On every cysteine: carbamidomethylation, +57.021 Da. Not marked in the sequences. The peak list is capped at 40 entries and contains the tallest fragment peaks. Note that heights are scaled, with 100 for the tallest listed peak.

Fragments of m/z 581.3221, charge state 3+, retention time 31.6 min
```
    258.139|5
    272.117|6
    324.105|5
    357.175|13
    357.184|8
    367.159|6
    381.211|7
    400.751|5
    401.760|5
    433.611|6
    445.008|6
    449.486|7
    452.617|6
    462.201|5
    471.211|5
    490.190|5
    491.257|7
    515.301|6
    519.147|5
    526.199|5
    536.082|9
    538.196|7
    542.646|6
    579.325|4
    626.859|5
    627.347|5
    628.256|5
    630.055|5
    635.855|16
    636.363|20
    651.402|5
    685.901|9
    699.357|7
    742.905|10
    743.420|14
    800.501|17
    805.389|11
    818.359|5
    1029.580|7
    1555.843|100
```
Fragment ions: 1555.843 is y14, 636.363 is y11++ isotope, 800.501 is y7, 635.855 is y11++, 742.905 is y13++, 1029.580 is y9, 400.751 is y7++, 626.859 is y11-H2O++, 627.347 is y11-NH3++, 579.325 is y10++
ID: SVADVLQNDPTVRVTK
P(correct): 90%
Modifications: none; Elemental formula: C74H128N22O26; Theoretical neutral mass: 1740.9370 Da; Bonds covered: 6 of 15; Organism: Caulobacter vibrioides

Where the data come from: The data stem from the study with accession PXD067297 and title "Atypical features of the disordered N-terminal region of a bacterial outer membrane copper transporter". The specimen is from Caulobacter vibrioides NA1000. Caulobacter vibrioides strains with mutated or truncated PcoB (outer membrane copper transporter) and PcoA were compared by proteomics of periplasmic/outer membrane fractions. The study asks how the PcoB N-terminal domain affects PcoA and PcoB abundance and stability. Sample details: strain: NA1000; medium: PYE. Protease: trypsin. Measurements were performed with timsTOF Pro as the instrument.